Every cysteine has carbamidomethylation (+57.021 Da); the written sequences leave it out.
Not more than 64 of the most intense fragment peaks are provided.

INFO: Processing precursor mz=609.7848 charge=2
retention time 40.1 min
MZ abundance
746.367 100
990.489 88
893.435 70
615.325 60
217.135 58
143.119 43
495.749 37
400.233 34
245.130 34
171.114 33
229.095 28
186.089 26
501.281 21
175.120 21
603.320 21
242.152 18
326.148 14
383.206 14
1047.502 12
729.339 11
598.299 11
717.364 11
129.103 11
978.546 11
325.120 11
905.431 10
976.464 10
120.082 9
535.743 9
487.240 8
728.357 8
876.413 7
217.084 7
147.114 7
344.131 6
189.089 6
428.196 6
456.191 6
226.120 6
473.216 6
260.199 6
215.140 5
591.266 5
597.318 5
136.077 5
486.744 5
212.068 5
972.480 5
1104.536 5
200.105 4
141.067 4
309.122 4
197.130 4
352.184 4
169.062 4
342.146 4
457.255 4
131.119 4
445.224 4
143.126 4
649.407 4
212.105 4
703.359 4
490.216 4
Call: (carb)-ANPFMNTPQR
Probability: 85%
Also possible: none found
Modified residues: carbamylation on the N-terminus; Precursor error: -5.0 ppm; Explained intensity: 69%; Bonds covered: 8 of 9; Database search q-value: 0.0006; Precursor neutral mass: 1217.555 Da; Order taken from the database: P8-Q9
Ion assignments: {"imm F": 120.08, "y1": 175.12, "b2-NH3": 212.07, "int. NP": 212.11, "int. PF-CO": 217.14, "int. PQ": 226.12, "b2": 229.10, "int. PF": 245.13, "b3-NH3": 309.12, "b3": 326.15, "y3-NH3": 383.21, "y3": 400.23, "a4": 445.22, "b4-NH3": 456.19, "b4": 473.22, "y8-H2O++": 486.74, "y8-NH3++": 487.24, "int. NPFM": 490.22, "y8++": 495.75, "y4": 501.28, "int. PFMNT": 591.27, "y5-H2O": 597.32, "y5-NH3": 598.30, "y5": 615.33, "y6-H2O": 728.36, "y6-NH3": 729.34, "y6": 746.37, "y7-NH3": 876.41, "y7": 893.44, "y8-H2O": 972.48, "y8": 990.49, "y9": 1104.54}

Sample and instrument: The proteins had been digested by trypsin. MS/MS on Orbitrap Exploris 480, fragmentation by HCD.